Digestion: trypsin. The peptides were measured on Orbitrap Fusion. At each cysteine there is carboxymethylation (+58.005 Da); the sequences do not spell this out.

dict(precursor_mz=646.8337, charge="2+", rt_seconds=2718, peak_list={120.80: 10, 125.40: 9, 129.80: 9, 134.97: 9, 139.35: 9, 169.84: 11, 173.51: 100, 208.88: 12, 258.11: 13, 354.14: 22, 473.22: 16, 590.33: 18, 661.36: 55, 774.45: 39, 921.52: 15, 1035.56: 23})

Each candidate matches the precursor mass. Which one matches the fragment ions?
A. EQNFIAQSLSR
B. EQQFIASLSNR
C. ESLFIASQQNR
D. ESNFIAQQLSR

A: EQNFIAQSLSR. Tally of matched b and y ions: 6 for A, 2 for B, 2 for C and 0 for D.

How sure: 0.99
Labelled peaks:
590.33,y5
661.36,y6
774.45,y7
921.52,y8
1035.56,y9
258.11,b2
354.14,b3-H2O